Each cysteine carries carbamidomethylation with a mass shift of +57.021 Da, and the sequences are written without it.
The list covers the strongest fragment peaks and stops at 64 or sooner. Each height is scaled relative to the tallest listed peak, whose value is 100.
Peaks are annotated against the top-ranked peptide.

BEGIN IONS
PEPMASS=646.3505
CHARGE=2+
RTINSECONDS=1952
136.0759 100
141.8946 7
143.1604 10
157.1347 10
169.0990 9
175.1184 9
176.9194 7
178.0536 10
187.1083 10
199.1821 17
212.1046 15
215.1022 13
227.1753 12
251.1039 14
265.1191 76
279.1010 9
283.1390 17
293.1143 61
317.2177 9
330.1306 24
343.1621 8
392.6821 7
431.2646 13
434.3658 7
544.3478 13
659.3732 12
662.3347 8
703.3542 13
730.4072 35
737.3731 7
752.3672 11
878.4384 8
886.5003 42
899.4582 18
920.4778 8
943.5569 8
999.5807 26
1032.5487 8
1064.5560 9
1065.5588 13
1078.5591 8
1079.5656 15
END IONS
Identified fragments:
  317.2177 y3
  431.2646 y4
  544.3478 y5
  659.3732 y6
  730.4072 y7
  886.5003 y9
  999.5807 y10
  293.1143 b2
  187.1083 y2-NH3
  265.1191 a2
  343.1621 internal DIN
  136.0759 Y immonium
Leading candidate: YELGVADINLGK (prob. 0.99)
PTMs: none | Formula: C58H94N14O19 | Error: +3.5 ppm | Matched intensity: 55% | Neutral mass: 1290.686 Da

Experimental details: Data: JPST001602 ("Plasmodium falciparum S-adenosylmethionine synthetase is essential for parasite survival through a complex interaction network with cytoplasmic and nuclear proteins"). Experimental condition: organism: Plasmodium falciparum; strain: NF54; extract: streptavidin pull-down of biotinylated proteins; method: nanoLC-MS/MS Orbitrap Exploris 480 DDA positive mode. Peptides were produced with trypsin as the protease. Fragmentation mode: HCD.